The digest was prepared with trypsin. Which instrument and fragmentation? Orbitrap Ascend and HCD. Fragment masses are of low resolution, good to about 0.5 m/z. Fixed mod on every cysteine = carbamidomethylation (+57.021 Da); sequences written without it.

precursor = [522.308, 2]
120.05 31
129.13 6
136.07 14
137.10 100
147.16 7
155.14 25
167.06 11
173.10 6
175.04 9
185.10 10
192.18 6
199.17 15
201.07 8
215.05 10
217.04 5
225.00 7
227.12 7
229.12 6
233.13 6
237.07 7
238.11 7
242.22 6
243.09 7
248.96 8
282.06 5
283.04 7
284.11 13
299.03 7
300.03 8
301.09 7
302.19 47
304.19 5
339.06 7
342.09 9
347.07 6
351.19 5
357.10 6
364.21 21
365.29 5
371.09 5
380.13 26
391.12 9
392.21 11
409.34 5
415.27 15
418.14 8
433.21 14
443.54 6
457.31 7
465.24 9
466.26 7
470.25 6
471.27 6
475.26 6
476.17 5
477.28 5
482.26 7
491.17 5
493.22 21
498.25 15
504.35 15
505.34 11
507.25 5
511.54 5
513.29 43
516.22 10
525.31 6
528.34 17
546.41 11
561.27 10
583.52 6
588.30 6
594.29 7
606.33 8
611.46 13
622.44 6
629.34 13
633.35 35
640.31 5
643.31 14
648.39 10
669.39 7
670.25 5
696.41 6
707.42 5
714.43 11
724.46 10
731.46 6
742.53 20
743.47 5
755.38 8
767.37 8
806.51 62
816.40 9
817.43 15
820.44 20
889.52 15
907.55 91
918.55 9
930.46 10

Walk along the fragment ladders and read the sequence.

The 2+ precursor at m/z 522.308 corresponds to a neutral mass of 1042.601 Da.

From a start of water plus a proton (19.018), the y ions read from the C-terminal end:
y 155.14: +136.12 = a stretch that the mass alone does not identify
y 302.19: +147.05 = F
y 415.27: +113.08 = L/I
y 528.34: +113.07 = L/I
y 643.31: +114.97 = D
y 806.51: +163.20 = Y
y 907.55: +101.04 = T
From the final y ion to the full peptide (MH+): 136.06 = a stretch that the mass alone does not identify

Beginning at a proton (1.007), read the b ions from the N-terminus:
b 516.22: +515.21 = a stretch that the mass alone does not identify
b 629.34: +113.12 = L/I
b 742.53: +113.19 = L/I
b 889.52: +146.99 = F
Step from the final b ion to the whole peptide (MH+ - H2O): 136.08 = a stretch that the mass alone does not identify

Combined: (136.06 Da)TYDLLF(136.12 Da). These steps give only the mass of each gap. L stands for leucine or isoleucine, which have the same mass.

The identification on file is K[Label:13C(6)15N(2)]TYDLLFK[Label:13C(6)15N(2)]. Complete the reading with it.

The gap of 136.06 is K[Label:13C(6)15N(2)], calculated 136.109.
The gap of 136.12 is K[Label:13C(6)15N(2)], calculated 136.109.
Calculated mass 1042.603 Da; observed 1042.601 Da.

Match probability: 99%
Interpreted peaks: 120.05 is imm(F) | 136.07 is imm(Y) | 137.10 is y1-H2O+ | 155.14 is y1+ | 284.11 is y2-H2O+ | 302.19 is y2+ | 415.27 is y3+ | 498.25 is b4-H2O+ | 513.29 is parent-H2O++ | 516.22 is b4+ | 528.34 is y4+ | 629.34 is b5+ | 643.31 is y5+ | 714.43 is a6+ | 724.46 is b6-H2O+ | 742.53 is b6+ | 743.47 is b6+ 13C | 806.51 is y6+ | 889.52 is b7+ | 907.55 is y7+